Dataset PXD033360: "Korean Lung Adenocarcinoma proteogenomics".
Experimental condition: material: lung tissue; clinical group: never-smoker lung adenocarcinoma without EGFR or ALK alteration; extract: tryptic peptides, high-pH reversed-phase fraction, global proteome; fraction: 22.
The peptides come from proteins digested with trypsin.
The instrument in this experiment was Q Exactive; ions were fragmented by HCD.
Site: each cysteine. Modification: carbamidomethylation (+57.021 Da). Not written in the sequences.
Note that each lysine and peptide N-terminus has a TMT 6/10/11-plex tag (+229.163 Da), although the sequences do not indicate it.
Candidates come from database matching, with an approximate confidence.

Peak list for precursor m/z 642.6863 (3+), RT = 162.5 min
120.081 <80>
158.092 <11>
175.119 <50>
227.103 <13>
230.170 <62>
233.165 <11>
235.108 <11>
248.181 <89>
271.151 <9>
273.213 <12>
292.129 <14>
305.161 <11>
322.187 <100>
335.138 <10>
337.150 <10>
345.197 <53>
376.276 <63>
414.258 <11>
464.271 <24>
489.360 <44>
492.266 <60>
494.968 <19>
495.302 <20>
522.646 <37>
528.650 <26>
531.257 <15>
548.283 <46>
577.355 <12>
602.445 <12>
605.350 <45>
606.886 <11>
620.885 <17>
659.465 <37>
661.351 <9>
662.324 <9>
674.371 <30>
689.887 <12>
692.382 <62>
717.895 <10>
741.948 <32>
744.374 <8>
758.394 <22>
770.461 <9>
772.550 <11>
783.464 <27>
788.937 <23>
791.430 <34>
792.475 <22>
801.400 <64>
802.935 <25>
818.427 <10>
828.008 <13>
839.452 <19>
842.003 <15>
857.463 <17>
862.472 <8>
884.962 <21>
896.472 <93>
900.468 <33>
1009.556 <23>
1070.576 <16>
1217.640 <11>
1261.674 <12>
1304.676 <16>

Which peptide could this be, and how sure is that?
DFISFGLVGGRPEFR 99%

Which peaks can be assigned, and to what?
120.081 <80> [imm(F)]
158.092 <11> [y1-NH3]
175.119 <50> [y1]
227.103 <13> [internal PE]
230.170 <62> [intact tag]
233.165 <11> [?]
235.108 <11> [internal SF]
248.181 <89> [?]
271.151 <9> [internal GGR]
273.213 <12> [?]
292.129 <14> [internal SFG]
305.161 <11> [y2-NH3]
322.187 <100> [y2]
335.138 <10> [?]
337.150 <10> [?]
345.197 <53> [b1]
376.276 <63> [?]
414.258 <11> [?]
464.271 <24> [a2]
489.360 <44> [?]
492.266 <60> [b2]
494.968 <19> [?]
495.302 <20> [?]
522.646 <37> [?]
528.650 <26> [?]
531.257 <15> [y4-NH3]
548.283 <46> [y4]
577.355 <12> [a3]
602.445 <12> [?]
605.350 <45> [b3]
606.886 <11> [?]
620.885 <17> [?]
659.465 <37> [?]
661.351 <9> [y12²⁺]
662.324 <9> [?]
674.371 <30> [b4-H2O]
689.887 <12> [b11²⁺]
692.382 <62> [b4]
717.895 <10> [y13²⁺]
741.948 <32> [?]
744.374 <8> [y6-NH3]
758.394 <22> [?]
770.461 <9> [?]
772.550 <11> [?]
783.464 <27> [?]
788.937 <23> [?]
791.430 <34> [y14²⁺]
792.475 <22> [?]
801.400 <64> [y7-NH3]
802.935 <25> [b13²⁺]
818.427 <10> [y7]
828.008 <13> [?]
839.452 <19> [b5]
842.003 <15> [?]
857.463 <17> [?]
862.472 <8> [?]
884.962 <21> [?]
896.472 <93> [b6]
900.468 <33> [y8-NH3]
1009.556 <23> [b7]
1070.576 <16> [y10-NH3]
1217.640 <11> [y11-NH3]
1261.674 <12> [?]
1304.676 <16> [y12-NH3]